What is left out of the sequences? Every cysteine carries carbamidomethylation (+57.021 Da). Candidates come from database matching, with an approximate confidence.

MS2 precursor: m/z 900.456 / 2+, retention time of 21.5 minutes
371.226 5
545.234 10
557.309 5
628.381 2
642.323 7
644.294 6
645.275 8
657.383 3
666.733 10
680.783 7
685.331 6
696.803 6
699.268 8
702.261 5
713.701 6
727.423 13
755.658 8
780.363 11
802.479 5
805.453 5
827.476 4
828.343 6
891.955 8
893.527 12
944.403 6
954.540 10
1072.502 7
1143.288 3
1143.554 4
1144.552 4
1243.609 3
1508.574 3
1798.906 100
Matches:
1) LKEWVAVQSNSGDHTK at M+1: 90%
PTMs: none
Chemical formula: C78H123N23O26
Fragment assignments:
371.226 5 b(3)
545.234 10 ?
557.309 5 b(4)
628.381 2 ?
642.323 7 ?
644.294 6 y(6)
645.275 8 ?
657.383 3 ?
666.733 10 ?
680.783 7 ?
685.331 6 ?
696.803 6 ?
699.268 8 ?
702.261 5 ?
713.701 6 ?
727.423 13 b(6)
755.658 8 ?
780.363 11 ?
802.479 5 ?
805.453 5 ?
827.476 4 ?
828.343 6 y(8)-NH3
891.955 8 ?
893.527 12 ?
944.403 6 ?
954.540 10 b(8)
1072.502 7 y(10)
1143.288 3 ?
1143.554 4 y(11)
1144.552 4 y(11) isotope
1243.609 3 ?
1508.574 3 ?
1798.906 100 precursor

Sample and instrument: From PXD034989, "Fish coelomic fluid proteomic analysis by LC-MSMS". Proteolysis: trypsin. Instrument: timsTOF Pro.